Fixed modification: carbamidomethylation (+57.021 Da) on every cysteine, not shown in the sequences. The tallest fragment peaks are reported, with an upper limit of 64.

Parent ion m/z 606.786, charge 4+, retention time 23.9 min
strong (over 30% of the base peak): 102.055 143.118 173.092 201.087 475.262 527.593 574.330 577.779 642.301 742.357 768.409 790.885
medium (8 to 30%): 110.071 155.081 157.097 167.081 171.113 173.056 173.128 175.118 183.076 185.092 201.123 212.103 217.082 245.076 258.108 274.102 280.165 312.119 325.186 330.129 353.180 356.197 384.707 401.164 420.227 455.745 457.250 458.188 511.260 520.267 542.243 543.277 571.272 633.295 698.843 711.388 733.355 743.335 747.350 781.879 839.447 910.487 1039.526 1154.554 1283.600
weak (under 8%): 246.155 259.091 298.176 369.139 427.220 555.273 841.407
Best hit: AEEAGIGDTPSLEDEAAGHVTQAR
Conf.: firm, 99%
Modifications: none
Share of listed intensity explained: 92%
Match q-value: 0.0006
Ion assignments: 175.118 = y1; 246.155 = y2; 475.262 = y4; 574.330 = y5; 711.388 = y6; 356.197 = y6 2+; 768.409 = y7; 384.707 = y7 2+; 839.447 = y8; 420.227 = y8 2+; 910.487 = y9; 455.745 = y9 2+; 1039.526 = y10; 520.267 = y10 2+; 1154.554 = y11; 577.779 = y11 2+; 1283.600 = y12; 642.301 = y12 2+; 698.843 = y13 2+; 742.357 = y14 2+; 790.885 = y15 2+; 527.593 = y15 3+; 841.407 = y16 2+; 201.087 = b2; 330.129 = b3; 401.164 = b4; 458.188 = b5; 571.272 = b6; 457.250 = y4-H2O; 511.260 = y10-H2O 2+; 633.295 = y12-H2O 2+; 733.355 = y14-H2O 2+; 781.879 = y15-H2O 2+; 183.076 = b2-H2O; 312.119 = b3-H2O; 173.092 = a2; 543.277 = a6; 143.118 = internal GI-CO; 157.097 = internal PS-CO; 167.081 = internal PS-H2O; 171.113 = internal GI; 173.056 = internal GD; 173.128 = internal SL-CO; 185.092 = internal PS; 201.123 = internal SL; 217.082 = internal DT; 245.076 = internal ED; 258.108 = internal EAG; 259.091 = internal EE; 274.102 = internal GDT; 280.165 = internal PSL-H2O; 298.176 = internal PSL; 427.220 = internal PSLE; 542.243 = internal PSLED; 102.055 = E immonium; 110.071 = H immonium

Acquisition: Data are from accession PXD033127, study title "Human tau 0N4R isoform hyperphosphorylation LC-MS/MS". The origin of the sample is Homo sapiens. Protein digestion was performed with trypsin. Spectrometer: Q Exactive.